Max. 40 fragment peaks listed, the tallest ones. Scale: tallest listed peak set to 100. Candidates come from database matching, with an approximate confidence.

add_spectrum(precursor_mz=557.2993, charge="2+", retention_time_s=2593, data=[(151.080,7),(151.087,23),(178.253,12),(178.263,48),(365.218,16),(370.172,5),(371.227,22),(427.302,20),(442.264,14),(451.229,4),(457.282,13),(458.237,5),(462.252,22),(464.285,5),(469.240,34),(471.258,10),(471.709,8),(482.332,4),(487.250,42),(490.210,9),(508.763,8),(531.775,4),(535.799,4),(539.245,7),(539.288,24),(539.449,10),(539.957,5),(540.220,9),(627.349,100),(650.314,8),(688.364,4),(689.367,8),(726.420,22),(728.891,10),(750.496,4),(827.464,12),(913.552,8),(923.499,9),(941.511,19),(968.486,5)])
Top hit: ATNTVYVFAK
Confidence: 0.99
Elemental formula: C52H80N12O15 | Theoretical neutral mass: 1112.5866 Da | Precursor mass error: -2.3 ppm | Share of listed intensity explained: 50% | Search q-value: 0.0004 | Protein match: DNA-directed RNA polymerase II subunit RPB2 (POLR2B, P30876) | Location: 201-210 | Species: Homo sapiens | Measured neutral mass: 1112.584 Da | Order not shown by the fragments: A1-T2, F8-K10
Ions assigned:
| m/z | ion |
|---|---|
| 365.218 | y(3)+ +FAK |
| 464.285 | y(4)+ +V |
| 627.349 | y(5)+ +Y |
| 726.420 | y(6)+ +V |
| 827.464 | y(7)+ +T |
| 941.511 | y(8)+ +N |
| 471.258 | y(8)++ |
| 487.250 | b(5)+ |
| 650.314 | b(6)+ +Y |
| 923.499 | y(8)-H2O+ |
| 462.252 | y(8)-H2O++ |
| 370.172 | b(4)-H2O+ |
| 469.240 | b(5)-H2O+ |

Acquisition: The sample comes from Homo sapiens. Sample preparation did not include digestion with a protease. Mass spectrometer Orbitrap Fusion Lumos, fragmentation CID.